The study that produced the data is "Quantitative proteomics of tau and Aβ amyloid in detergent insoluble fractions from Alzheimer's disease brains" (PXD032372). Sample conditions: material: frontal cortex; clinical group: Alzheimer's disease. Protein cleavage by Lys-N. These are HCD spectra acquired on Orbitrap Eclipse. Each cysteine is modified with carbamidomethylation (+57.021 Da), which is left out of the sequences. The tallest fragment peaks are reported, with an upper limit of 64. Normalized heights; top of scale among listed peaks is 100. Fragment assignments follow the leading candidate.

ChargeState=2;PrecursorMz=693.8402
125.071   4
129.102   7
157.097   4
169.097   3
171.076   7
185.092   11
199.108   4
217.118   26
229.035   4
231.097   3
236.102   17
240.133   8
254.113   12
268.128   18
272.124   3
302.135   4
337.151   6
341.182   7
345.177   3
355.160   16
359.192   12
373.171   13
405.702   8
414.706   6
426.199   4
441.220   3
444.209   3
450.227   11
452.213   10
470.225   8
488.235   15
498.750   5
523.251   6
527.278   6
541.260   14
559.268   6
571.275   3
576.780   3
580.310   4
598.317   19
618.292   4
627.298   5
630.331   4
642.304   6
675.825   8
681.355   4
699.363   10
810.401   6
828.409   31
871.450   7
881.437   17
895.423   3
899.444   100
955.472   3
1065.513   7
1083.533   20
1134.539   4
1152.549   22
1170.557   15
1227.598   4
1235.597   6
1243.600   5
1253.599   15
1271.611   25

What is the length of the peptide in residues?
The peptide has 14 residues.

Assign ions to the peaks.
PS-CO internal at 157.097, PA internal at 169.097, PS internal at 185.092, y2-H2O at 199.108, y2 at 217.118, ET internal at 231.097, b2-H2O at 240.133, PSS-H2O internal at 254.113, PSS internal at 272.124, ATE internal at 302.135, b3-H2O at 341.182, b3 at 359.192, y4-H2O at 373.171, b8-H2O^2+ at 405.702, b8^2+ at 414.706, b9-H2O^2+ at 441.220, b9^2+ at 450.227, y5-H2O at 470.225, y5 at 488.235, b10^2+ at 498.750, b5 at 527.278, y6-H2O at 541.260, y6 at 559.268, b12-H2O^2+ at 576.780, b6-H2O at 580.310, b6 at 598.317, b13-H2O^2+ at 627.298, b7-H2O at 681.355, b7 at 699.363, b8-H2O at 810.401, b8 at 828.409, a9 at 871.450, b9-H2O at 881.437, b9 at 899.444, b11-H2O at 1065.513, b11 at 1083.533, b12-H2O at 1152.549, b12 at 1170.557, b13-H2O at 1253.599, b13 at 1271.611

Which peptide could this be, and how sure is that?
KETPAATEAPSSTP (confident)

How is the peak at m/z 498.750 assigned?
m/z 498.750: b10^2+, the first 10 residues (KETPAATEAP), charge 2+.

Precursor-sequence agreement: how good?
Using the theoretical m/z of 693.8410, one obtains an error of -1.1 ppm.